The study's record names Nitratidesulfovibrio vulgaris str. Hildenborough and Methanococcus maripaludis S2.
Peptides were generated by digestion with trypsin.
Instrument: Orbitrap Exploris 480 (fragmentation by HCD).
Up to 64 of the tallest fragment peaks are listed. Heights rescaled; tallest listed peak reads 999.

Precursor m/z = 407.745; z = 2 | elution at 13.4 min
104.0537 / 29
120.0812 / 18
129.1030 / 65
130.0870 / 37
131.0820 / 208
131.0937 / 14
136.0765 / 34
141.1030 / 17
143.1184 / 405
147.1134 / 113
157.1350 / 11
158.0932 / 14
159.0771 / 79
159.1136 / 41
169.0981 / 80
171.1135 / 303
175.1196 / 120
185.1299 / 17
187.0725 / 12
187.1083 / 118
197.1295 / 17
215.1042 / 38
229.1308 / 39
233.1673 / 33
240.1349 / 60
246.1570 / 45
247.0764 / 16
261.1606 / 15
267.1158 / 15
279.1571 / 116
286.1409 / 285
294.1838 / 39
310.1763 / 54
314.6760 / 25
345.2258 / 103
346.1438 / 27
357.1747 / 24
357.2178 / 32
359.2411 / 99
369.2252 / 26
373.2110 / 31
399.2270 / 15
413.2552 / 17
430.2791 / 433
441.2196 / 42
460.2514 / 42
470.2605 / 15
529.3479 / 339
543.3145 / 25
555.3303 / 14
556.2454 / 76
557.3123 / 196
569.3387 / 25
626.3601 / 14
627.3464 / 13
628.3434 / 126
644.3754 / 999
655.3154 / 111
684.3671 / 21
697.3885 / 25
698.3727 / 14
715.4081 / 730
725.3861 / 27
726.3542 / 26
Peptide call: VADVAIAR (prob. 0.99)
Mods: none; Elemental formula: C35H63N11O11; Calculated mass: 813.4709 Da; Explained intensity: 65%; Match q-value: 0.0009; Source protein: DHH family protein (DVU_0456, Q72EW2); Taxon: Nitratidesulfovibrio vulgaris; Observed mass: 813.475 Da
Annotated peaks: a2 143.1184; internal AI-CO 157.1350; y1-NH3 158.0932; b2 171.1135; y1 175.1196; internal AI 185.1299; internal AD 187.0725; internal DV-CO 187.1083; internal DV 215.1042; y2-NH3 229.1308; y2 246.1570; b3 286.1409; y3 359.2411; p-NH3++ 399.2270; y4-NH3 413.2552; y4 430.2791; y5 529.3479; y6-H2O 626.3601; y6-NH3 627.3464; y6 644.3754; y7 715.4081
Likely interfering peptide: SAVDMYK (2+, m/z 407.20): y1 147.1134; b2 159.0771; y2 310.1763; y3 441.2196; y4 556.2454; y5 655.3154; y6 726.3542